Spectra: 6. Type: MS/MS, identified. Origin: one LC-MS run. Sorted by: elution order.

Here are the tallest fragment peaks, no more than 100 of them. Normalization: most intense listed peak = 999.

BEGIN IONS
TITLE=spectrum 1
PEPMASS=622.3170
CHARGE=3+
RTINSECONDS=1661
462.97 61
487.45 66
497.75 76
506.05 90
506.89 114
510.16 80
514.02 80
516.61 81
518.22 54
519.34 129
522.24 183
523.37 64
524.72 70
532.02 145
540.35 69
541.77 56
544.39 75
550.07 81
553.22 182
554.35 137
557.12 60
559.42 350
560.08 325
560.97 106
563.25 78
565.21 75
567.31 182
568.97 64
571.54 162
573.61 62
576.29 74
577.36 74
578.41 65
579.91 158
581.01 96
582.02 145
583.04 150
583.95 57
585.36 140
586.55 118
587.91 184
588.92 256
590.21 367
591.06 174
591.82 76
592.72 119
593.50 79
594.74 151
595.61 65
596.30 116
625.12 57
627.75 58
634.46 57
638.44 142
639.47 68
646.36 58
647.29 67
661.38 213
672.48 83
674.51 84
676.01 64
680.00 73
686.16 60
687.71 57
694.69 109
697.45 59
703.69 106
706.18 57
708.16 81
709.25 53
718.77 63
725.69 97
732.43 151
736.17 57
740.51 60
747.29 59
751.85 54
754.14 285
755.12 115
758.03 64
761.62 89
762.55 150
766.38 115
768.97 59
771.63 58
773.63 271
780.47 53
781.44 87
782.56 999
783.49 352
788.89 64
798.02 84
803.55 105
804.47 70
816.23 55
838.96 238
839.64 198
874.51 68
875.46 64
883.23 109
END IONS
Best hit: TSLGTEQHHAAAAASVASR [99%]
Peak assignments:
y5	519.34
y6	590.21
y7	661.38
y8	732.43
y10	874.51
y16^2	782.56
y17^2	838.96
y17^3	560.08
b11^2	567.31
b13^2	638.44
y6+i	591.06

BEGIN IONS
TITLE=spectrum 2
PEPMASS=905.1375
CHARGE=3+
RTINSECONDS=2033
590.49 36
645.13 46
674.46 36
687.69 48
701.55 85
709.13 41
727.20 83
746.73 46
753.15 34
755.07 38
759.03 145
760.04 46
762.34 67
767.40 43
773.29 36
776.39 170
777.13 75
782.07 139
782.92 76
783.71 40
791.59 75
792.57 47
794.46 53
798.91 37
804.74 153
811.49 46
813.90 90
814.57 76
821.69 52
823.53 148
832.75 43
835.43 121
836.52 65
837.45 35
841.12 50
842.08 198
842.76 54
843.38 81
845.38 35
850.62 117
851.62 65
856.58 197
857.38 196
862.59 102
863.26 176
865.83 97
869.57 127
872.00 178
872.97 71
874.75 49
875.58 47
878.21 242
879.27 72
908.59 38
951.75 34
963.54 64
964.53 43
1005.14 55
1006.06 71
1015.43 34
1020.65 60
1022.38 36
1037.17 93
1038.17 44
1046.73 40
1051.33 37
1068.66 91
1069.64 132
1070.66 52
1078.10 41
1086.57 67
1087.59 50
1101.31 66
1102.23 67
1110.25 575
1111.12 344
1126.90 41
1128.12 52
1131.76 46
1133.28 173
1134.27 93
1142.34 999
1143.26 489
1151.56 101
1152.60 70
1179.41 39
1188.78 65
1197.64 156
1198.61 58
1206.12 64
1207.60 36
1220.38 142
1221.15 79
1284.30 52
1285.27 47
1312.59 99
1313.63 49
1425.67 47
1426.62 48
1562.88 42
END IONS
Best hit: TSNKPLM[Oxidation]IIHHLDEC[Carbamidomethyl]PHSQALKK [99%]
Peak assignments:
y6	674.46
y7	811.49
y8	908.59
y9	1068.66
y10	1197.64
y11	1312.59
y12	1425.67
y13	1562.88
y13^2	782.07
y14^2	850.62
y16^2	963.54
y17^2	1037.17
y19^2	1142.34
y20^2	1206.12
y20^3	804.74
b10	1151.56
b12^2	701.55
b13^2	759.03
b14^2	823.53
b20^3	776.39
b21^2	1220.38
b21^3	813.90
b22^3	856.58
y19-H2O^2	1133.28
b10+i	1152.60
y10+i	1198.61
y11+i	1313.63
y12+i	1426.62

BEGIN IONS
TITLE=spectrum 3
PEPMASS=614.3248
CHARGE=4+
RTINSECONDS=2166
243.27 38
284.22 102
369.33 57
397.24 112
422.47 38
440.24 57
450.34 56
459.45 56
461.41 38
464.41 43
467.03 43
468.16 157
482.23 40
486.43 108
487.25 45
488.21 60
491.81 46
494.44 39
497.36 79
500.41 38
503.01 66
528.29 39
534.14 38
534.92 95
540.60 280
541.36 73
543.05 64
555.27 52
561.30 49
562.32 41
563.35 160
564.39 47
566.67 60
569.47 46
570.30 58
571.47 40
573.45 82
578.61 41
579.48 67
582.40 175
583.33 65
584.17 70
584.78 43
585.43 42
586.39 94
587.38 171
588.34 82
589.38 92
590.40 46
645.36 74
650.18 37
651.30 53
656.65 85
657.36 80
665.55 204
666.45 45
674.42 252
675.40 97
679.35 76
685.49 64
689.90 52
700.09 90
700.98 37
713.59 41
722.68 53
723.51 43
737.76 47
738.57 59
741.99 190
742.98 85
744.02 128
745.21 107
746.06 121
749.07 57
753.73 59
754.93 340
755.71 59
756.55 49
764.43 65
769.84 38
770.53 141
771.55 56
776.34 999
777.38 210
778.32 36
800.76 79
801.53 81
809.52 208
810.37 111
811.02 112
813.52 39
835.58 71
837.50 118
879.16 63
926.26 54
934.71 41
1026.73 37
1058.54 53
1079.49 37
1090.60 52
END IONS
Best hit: KPLM[Oxidation]VIHHLEDC[Carbamidomethyl]QYSQALKK [99%]
Peak assignments:
y4	459.45
y5	587.38
y6	674.42
y7	837.50
y9^2	563.35
y12^2	741.99
y14^3	586.39
y18^3	744.02
y19^3	776.34
b4	486.43
b5	585.43
b7	835.58
b11^2	665.55
b13^2	809.52
y6-NH3 or y16^3	657.36
b4+i	487.25
y5+i	588.34
y6+i	675.40

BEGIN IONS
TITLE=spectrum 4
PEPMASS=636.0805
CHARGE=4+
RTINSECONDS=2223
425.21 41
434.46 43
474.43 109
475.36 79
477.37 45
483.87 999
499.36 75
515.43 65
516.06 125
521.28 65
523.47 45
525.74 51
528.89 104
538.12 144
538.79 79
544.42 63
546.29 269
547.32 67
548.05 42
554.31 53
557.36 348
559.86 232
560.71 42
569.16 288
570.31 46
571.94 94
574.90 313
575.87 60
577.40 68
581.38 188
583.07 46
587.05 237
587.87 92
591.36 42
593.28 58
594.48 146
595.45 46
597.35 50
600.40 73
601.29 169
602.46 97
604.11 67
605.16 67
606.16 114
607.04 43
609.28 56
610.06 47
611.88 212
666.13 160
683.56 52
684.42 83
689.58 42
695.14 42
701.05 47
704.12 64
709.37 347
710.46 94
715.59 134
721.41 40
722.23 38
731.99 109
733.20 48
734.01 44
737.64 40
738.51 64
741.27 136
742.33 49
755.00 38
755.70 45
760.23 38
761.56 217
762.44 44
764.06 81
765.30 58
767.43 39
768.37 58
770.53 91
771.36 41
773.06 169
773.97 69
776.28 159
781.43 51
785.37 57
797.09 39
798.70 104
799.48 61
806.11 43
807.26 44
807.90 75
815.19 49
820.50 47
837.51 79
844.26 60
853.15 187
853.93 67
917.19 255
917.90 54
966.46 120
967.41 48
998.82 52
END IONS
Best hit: SKKPLM[Oxidation]VIHHLEDC[Carbamidomethyl]QYSQALK [99%]
Peak assignments:
y5	546.29
y6	709.37
y7	837.51
y19^3	776.28
b5	554.31
b10^2	594.48
b12^2	715.59
b13^2	773.06
b14^2	853.15
b14^3	569.16
b15^2	917.19
b6-NH3	684.42
b13-H2O^2	764.06
y5+i	547.32
y6+i	710.46

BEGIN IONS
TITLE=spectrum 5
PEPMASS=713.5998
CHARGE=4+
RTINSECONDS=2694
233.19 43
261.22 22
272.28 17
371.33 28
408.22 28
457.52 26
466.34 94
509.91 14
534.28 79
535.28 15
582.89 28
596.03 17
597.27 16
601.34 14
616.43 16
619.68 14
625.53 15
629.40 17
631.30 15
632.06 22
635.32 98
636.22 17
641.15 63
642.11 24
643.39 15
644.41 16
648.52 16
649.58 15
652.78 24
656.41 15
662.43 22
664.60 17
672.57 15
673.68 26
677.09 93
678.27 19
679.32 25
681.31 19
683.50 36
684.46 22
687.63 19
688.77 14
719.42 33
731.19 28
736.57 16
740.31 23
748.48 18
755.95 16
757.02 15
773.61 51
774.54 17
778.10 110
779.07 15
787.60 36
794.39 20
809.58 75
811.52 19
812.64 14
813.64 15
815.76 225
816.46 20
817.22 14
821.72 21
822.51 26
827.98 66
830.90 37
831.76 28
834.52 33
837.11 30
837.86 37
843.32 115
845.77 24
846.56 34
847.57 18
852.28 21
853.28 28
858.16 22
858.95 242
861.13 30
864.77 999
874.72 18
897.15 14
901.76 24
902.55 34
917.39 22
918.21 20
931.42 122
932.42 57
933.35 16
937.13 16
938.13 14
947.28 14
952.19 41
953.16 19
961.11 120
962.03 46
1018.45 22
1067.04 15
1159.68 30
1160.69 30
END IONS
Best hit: FIM[Oxidation]LNLM[Oxidation]HETTDKNLSPDGQYVPR [99%]
Peak assignments:
y3	371.33
y4	534.28
y5	662.43
y6	719.42
y7	834.52
y8	931.42
y8^2	466.34
y9	1018.45
y20^3	778.10
y21^3	815.76
y22^3	864.77
b2	261.22
b3	408.22
b5	635.32
b15^2	917.39
b16^2	961.11
b20^2	1159.68
a2	233.19
y4+i	535.28
b5+i	636.22
y8+i	932.42

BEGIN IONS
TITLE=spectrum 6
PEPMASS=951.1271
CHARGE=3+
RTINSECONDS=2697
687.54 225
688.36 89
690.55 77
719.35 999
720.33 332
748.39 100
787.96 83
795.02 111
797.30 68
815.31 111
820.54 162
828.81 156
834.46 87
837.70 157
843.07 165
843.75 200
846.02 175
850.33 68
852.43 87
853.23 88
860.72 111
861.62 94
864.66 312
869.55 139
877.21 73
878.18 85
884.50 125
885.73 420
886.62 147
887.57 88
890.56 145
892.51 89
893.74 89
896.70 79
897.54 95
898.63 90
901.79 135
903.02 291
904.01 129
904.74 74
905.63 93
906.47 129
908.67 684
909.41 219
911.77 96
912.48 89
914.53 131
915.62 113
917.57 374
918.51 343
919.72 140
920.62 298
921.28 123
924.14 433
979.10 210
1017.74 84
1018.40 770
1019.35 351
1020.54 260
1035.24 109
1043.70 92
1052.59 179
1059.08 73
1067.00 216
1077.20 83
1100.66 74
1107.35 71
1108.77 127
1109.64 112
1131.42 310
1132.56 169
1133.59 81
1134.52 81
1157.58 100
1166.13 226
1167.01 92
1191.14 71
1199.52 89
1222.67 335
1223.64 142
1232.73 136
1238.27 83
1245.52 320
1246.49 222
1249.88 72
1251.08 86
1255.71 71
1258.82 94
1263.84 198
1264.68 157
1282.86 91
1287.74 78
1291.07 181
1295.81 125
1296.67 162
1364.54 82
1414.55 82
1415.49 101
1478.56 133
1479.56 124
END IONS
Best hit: FIM[Oxidation]LNLM[Oxidation]HETTDKNLSPDGQYVPR [99%]
Peak assignments:
y6	719.35
y7	834.46
y9	1018.40
y10	1131.42
y11	1245.52
y12^2	687.54
y15^2	846.02
y17^2	979.10
y18^2	1052.59
y20^2	1166.13
y21^2	1222.67
y22^3	864.66
b6	748.39
b12	1478.56
b15^2	917.57
b18^2	1067.00
b7-H2O	877.21
y6+i	720.33
y9+i	1019.35
y10+i	1132.56
y11+i	1246.49
b12+i	1479.56

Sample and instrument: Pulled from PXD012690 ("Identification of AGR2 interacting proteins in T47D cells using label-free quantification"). The analysed material came from Homo sapiens. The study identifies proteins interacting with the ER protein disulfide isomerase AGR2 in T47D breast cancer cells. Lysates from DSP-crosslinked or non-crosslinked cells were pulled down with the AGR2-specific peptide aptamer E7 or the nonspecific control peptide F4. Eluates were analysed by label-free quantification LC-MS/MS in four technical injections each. Recorded for this sample: strain: T47D; material: cell lysate pull-down eluate; medium: DMEM high glucose with 10% fetal bovine serum. Digestion protease: trypsin. These are CID spectra acquired on LTQ Orbitrap Velos. Fragments were measured at unit resolution, so match them within 0.5 m/z.